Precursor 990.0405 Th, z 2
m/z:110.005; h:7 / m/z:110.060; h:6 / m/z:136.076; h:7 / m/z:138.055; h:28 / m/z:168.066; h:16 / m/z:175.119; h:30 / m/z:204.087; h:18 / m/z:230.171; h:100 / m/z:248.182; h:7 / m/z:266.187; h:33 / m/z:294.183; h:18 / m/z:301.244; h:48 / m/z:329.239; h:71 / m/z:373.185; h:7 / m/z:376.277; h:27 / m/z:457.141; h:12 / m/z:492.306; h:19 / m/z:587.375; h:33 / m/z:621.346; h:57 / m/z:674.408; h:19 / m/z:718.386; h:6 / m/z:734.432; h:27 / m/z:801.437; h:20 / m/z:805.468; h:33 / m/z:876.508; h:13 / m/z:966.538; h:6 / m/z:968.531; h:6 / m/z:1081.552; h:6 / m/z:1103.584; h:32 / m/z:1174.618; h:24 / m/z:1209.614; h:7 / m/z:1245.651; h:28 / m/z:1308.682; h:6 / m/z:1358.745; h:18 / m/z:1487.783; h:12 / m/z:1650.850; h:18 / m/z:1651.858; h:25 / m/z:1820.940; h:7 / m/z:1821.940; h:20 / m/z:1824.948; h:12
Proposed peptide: [+229.1629]-VYELAAGGTAVGTGLNTR
Confidence: good, 90%
Formula: C83[13C]4H144N23[15N]O28; Explained intensity: 65%; Protein's organism: Oreochromis niloticus; Residues the ladder does not order: G7-V11, G12-T17
Marked peaks: imm Y 136.076, y1 175.119, intact tag 230.171, a1 301.244, b1 329.239, y3-NH3 373.185, b2 492.306, b3 621.346, y7 718.386, b4 734.432, b5 805.468, b6 876.508, y12 1103.584, y13 1174.618, y14 1245.651, y15 1358.745, y16 1487.783, y17 1650.850, y17 M+1 1651.858

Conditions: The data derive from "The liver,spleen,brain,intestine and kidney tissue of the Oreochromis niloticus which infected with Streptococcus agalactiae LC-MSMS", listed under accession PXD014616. Sample from Oreochromis niloticus niloticus. Nile tilapia were infected with a virulent Streptococcus agalactiae strain (HN016) or its attenuated passage-derived strain (YM001), alongside uninfected controls, to study how the pathogen causes acute meningitis. Host tissues were analysed by TMT-labelled quantitative proteomics with high-pH peptide fractionation. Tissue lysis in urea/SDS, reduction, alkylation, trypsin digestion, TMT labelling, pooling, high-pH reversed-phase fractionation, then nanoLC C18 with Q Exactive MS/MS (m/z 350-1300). Proteolysis was carried out with trypsin. Acquisition details: instrument Q Exactive, fragmentation HCD.